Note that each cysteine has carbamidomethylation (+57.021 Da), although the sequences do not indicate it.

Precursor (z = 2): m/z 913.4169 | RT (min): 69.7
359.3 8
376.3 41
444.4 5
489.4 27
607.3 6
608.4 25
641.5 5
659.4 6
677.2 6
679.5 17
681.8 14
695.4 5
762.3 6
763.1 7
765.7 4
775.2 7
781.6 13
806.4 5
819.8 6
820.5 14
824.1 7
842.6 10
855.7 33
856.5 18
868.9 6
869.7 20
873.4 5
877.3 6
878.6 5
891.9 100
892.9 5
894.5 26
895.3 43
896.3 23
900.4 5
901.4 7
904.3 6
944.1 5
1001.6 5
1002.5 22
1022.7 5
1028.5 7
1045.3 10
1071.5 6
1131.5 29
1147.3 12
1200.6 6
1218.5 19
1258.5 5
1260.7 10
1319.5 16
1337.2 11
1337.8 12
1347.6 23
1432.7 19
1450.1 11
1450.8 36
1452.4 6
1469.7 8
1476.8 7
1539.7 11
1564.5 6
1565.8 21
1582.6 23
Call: VSYESEECYALINDK(+6)
ID confidence: confident, 99%
Monoisotopic mass: 1824.8183 Da | Intensity explained: 23% | Backbone bonds with an ion: 9 of 14 | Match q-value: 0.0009 | Protein match: Protein TMA108 (TMA108, P40462) | Measured neutral mass: 1824.819 Da | Residues whose order the peaks leave open: V1-S2, L11-K15
Peak identities: 608.4: y5, 679.5: y6, 842.6: y7, 1002.5: y8, 1131.5: y9, 1260.7: y10, 1347.6: y11, 1476.8: y12, 820.5: y13^2, 695.4: b6, 1147.3: b9, 1218.5: b10, 677.2: b6-H2O, 806.4: b7-H2O, 1200.6: b10-H2O

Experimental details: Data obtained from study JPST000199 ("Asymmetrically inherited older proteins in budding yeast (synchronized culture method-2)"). The origin of the sample is Saccharomyces cerevisiae. The proteins had been digested by trypsin. Mass spectrometer: LTQ Orbitrap. Fragment m/z values are accurate only to about 0.5.